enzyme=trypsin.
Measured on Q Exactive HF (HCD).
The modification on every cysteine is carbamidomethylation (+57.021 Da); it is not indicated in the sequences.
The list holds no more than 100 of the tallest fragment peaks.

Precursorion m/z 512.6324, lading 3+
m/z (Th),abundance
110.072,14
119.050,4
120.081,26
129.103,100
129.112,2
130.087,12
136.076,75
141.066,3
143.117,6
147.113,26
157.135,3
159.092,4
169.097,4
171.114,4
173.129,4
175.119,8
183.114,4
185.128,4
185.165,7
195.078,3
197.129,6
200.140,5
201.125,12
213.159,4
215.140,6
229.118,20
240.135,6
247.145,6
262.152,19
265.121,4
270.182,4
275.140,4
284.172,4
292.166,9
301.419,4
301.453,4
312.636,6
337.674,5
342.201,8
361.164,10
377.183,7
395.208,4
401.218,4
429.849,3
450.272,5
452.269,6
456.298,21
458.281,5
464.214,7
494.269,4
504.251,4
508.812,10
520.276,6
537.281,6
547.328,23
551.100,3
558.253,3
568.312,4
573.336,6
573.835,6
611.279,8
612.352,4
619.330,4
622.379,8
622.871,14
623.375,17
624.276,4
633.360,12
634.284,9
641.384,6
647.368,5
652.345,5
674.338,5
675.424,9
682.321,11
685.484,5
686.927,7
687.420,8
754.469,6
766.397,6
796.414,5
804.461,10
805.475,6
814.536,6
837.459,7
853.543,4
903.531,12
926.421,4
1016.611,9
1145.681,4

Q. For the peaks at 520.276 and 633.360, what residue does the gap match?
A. Subtraction gives 113.084, which matches the residue mass of leucine or isoleucine (L/I) (113.084).

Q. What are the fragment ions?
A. y1+ +K at 147.113, y4+ +FGV at 450.272, y5+ +P at 547.328, y6+ +K at 675.424, y7+ +Q[Deamidated] at 804.461, y8+ +V at 903.531, y8++ at 452.269, y9+ +I at 1016.611, y9++ at 508.812, y10++ +E at 573.336, y11++ +V at 622.871, y12+++ +K at 458.281, b2+ +YK at 292.166, b4+ +VE at 520.276, b5+ +I at 633.360, y1-H2O+ at 129.103, y1-NH3+ at 130.087, b2-NH3+ at 275.140, int. VEI at 342.201, int. PFGV at 401.218, F immonium at 120.081, Y immonium at 136.076, y10++ M+1 at 573.835, y11++ M+1 at 623.375

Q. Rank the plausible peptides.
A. YKVEIVQ[Deamidated]KPFGVK, 0.99